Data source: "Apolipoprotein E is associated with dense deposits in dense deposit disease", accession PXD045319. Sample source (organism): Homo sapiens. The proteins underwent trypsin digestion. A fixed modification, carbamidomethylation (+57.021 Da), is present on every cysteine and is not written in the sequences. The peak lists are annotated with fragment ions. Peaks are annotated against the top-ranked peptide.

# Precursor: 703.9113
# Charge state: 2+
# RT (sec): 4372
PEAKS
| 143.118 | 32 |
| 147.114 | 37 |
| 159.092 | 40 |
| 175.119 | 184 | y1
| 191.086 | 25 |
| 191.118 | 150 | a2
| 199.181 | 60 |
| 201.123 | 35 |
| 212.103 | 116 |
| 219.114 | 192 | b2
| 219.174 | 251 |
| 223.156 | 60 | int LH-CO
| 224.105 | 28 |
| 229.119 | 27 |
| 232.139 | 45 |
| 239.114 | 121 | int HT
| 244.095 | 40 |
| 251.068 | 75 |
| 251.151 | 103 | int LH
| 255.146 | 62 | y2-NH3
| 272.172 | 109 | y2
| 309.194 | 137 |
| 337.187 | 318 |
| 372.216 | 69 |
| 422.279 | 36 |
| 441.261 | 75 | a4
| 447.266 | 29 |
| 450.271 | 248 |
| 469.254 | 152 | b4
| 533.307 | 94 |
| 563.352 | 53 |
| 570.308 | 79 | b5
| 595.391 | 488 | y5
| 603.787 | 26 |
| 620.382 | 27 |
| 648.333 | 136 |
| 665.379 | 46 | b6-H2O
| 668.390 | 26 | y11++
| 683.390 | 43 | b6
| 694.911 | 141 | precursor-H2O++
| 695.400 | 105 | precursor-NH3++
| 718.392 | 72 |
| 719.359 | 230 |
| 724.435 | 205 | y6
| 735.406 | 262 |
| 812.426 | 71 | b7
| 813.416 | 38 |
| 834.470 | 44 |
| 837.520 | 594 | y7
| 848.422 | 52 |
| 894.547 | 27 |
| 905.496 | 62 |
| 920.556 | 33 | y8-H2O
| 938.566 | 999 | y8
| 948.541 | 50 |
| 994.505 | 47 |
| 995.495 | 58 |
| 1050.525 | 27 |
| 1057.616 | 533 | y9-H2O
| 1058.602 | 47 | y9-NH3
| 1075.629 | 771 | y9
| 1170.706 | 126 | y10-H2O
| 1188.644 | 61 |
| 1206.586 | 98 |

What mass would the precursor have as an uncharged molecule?
Applying (m/z − 1.00728) × 2 yields 1405.808 Da.

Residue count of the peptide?
12 residues in total.

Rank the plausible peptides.
AFLHTLEPLIPR
Confidence in the match: high

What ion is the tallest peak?
That's y8 at m/z 938.566, in other words the last 8 residues (TLEPLIPR), charge 1+.

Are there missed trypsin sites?
None present.